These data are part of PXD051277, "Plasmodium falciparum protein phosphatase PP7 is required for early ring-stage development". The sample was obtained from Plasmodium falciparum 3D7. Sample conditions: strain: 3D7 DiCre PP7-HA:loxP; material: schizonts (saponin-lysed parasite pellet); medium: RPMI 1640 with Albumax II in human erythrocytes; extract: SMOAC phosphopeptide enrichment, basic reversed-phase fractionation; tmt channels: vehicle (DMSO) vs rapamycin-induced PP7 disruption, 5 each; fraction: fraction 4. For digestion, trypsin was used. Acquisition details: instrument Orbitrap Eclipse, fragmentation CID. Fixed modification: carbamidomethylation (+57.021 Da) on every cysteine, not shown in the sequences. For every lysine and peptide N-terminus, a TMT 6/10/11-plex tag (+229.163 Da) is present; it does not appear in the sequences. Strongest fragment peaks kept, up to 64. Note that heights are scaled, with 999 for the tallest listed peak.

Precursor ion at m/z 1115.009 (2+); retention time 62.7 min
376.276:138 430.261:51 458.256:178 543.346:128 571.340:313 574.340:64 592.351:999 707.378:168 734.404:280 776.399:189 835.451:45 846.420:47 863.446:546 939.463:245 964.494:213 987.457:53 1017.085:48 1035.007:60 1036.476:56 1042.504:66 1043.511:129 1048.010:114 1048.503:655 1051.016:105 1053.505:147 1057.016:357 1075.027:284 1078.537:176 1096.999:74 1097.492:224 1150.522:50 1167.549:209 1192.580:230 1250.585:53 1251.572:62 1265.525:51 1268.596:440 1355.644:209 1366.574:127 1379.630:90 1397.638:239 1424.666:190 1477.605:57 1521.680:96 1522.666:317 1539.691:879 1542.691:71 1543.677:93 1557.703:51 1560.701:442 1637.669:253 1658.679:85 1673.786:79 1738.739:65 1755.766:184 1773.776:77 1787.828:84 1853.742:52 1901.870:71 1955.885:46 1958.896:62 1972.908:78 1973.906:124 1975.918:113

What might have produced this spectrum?
NNIYETNNYS[Phospho]DSEK - 0.99

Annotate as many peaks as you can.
{"y1": 376.276, "a2": 430.261, "b2": 458.256, "a3": 543.346, "b3": 571.340, "y3-H2O": 574.340, "y3": 592.351, "y4": 707.378, "b4": 734.404, "y5-H3PO4": 776.399, "a5": 835.451, "b5-NH3": 846.420, "b5": 863.446, "y6-H3PO4": 939.463, "b6": 964.494, "y7-H3PO4": 1053.505, "b7": 1078.537, "y8-H3PO4": 1167.549, "b8": 1192.580, "y8": 1265.525, "y9-H3PO4": 1268.596, "b9": 1355.644, "y9": 1366.574, "y10-H3PO4": 1397.638, "b10-H3PO4": 1424.666, "y10-H2O": 1477.605, "b11-H3PO4": 1539.691, "y11-H3PO4": 1560.701, "b11": 1637.669, "y11": 1658.679, "y12-H3PO4": 1673.786, "b13-H3PO4": 1755.766, "y13-H3PO4": 1787.828, "b13": 1853.742}

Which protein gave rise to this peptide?
1-phosphatidylinositol 4-kinase (PF3D7_0509800, Q8I406), residues 337 to 350.

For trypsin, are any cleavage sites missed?
The peptide contains none.

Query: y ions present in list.
y1, y3, y4, y8, y9 and y11.

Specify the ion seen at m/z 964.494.
What appears at m/z 964.494 is b6, namely the first 6 residues (NNIYET), charge 1+.